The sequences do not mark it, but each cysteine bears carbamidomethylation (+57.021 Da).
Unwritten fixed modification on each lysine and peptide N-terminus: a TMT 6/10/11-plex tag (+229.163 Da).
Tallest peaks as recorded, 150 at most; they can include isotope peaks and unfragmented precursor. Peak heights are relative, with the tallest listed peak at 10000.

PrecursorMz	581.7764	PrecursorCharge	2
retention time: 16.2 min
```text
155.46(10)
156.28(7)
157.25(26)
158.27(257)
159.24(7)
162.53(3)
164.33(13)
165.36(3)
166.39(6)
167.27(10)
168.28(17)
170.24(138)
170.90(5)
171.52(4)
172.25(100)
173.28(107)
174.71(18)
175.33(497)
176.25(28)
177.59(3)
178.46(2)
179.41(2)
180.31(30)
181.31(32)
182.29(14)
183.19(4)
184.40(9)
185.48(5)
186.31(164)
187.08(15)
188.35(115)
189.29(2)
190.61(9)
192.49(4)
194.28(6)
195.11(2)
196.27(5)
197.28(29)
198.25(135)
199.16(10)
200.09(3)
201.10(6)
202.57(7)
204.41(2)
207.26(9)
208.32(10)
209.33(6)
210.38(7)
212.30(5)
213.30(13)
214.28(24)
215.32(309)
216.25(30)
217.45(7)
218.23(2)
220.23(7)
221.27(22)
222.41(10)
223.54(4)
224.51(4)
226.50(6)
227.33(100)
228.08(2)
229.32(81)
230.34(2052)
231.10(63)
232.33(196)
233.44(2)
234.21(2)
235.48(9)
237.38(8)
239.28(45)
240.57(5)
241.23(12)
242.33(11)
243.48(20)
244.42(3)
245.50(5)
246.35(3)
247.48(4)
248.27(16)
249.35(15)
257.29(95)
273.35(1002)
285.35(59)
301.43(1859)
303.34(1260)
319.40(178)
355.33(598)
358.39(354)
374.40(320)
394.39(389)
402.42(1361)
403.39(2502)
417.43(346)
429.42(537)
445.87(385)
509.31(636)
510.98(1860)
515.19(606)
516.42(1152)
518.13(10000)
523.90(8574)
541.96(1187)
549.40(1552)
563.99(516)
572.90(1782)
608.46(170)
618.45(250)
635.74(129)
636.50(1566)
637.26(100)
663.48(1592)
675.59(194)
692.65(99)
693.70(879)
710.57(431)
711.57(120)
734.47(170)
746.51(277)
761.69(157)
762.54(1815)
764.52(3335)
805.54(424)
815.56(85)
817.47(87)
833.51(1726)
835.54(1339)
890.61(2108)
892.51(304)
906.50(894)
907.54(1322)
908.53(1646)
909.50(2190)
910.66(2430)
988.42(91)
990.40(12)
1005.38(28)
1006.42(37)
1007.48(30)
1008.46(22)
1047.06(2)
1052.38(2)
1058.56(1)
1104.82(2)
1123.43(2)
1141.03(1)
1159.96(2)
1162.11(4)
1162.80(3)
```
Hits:
1) ATFSGS(+79.97)AGR [high, 98%]
PTMs: phosphorylation on S6; Elemental formula: C43[13C]4H77N13[15N]O18P; Share of listed intensity explained: 35%; Backbone bonds with an ion: 6 of 8; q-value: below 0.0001; Protein: Insulin receptor substrate 2 (IRS2, Q9Y4H2); Order not shown by the fragments: G5-S6, A7-G8
Matched peaks: y1 = 175.33, y3 = 303.34, b1 = 301.43, b2 = 402.42, b3 = 549.40, b4 = 636.50, y1-NH3 = 158.27, y5-H3PO4 = 429.42, y5-H2O = 509.31, y6-H3PO4 = 516.42, y7-H3PO4 = 663.48, y8-H3PO4 = 764.52, b4-H2O = 618.45, b6-H3PO4 = 762.54, b7-H3PO4 = 833.51, b8-H3PO4 = 890.61, a1 = 273.35, a2 = 374.40, parent-H2O++ = 572.90

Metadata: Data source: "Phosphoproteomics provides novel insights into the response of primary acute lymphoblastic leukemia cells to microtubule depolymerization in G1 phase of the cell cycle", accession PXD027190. The sample analysed here came from Homo sapiens. Experimental condition: strain: ALL-5 primary acute lymphoblastic leukemia cells; material: cells (G1 phase, elutriated); health: acute lymphoblastic leukemia; medium: Iscove's Modified Dulbecco's Medium with supplements; extract: phosphopeptide enriched (TiO2 and Fe-NTA). Protease used: trypsin. What were the spectra measured on? Orbitrap Fusion Lumos. Low-resolution MS/MS; allow 0.5 m/z on fragment masses.